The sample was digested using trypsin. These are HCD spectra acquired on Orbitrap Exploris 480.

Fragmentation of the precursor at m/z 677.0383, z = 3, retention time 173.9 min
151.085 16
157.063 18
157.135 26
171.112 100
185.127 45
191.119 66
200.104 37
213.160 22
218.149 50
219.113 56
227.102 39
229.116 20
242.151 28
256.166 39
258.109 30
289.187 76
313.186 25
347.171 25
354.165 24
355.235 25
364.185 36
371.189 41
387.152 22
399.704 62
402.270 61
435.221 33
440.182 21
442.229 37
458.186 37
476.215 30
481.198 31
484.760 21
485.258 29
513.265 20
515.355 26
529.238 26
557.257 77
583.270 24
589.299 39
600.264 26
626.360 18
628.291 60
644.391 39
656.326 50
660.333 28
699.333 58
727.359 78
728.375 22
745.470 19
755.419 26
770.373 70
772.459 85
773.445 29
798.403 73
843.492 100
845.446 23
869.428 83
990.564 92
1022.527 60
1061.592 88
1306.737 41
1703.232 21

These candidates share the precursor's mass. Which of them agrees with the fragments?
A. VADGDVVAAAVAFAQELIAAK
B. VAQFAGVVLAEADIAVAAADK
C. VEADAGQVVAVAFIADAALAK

Answer: A

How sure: firm
Fragment assignments:
- 157.135: int(IA-CO)
- 171.112: b2
- 185.127: int(IA)
- 191.119: int(AF-CO)
- 200.104: int(AQ)
- 218.149: y2
- 219.113: int(AF)
- 242.151: int(VAA)
- 256.166: int(IAA)
- 258.109: int(QE)
- 289.187: y3
- 313.186: int(VAAA)
- 347.171: int(FAQ)
- 371.189: int(QEL)
- 387.152: int(DGDV)
- 402.270: y4
- 440.182: b5-H2O
- 442.229: int(AQEL)
- 458.186: b5
- 476.215: int(FAQE)
- 515.355: y5
- 557.257: b6
- 644.391: y6
- 656.326: b7
- 727.359: b8
- 755.419: y7-NH3
- 772.459: y7
- 798.403: b9
- 843.492: y8
- 869.428: b10
- 990.564: y9
- 1061.592: y10